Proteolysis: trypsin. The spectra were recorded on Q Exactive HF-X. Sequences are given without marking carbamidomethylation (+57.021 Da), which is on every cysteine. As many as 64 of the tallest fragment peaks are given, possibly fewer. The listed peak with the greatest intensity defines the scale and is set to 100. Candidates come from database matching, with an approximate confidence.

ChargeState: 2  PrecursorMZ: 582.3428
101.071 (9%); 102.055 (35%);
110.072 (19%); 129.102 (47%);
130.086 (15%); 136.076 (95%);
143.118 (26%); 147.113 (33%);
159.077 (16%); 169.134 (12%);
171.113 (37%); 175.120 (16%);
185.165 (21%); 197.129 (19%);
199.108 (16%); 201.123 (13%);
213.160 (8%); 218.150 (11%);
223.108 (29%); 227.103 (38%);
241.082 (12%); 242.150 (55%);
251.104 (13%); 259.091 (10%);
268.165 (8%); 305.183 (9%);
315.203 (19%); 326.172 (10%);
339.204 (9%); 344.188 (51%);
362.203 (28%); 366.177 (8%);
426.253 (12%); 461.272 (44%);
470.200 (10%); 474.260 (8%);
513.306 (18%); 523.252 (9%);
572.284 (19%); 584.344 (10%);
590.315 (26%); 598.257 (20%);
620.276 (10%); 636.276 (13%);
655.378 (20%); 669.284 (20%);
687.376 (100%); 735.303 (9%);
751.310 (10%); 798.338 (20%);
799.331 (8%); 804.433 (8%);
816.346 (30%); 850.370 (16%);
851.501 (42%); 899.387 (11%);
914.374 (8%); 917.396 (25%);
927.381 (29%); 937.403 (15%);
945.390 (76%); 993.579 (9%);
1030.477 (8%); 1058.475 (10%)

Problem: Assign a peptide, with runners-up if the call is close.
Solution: AVAAPVAAPTPAK
Estimated confidence: high

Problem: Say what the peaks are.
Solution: 129.102 is y1-H2O, 130.086 is y1-NH3, 143.118 is a2, 147.113 is y1, 171.113 is b2, 201.123 is y2-NH3, 218.150 is y2, 242.150 is b3, 268.165 is internal APV, 315.203 is y3, 339.204 is internal VAAP, 426.253 is y9^2, 513.306 is y5, 584.344 is y6, 655.378 is y7, 851.501 is y9, 993.579 is y11

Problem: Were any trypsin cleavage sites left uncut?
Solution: None.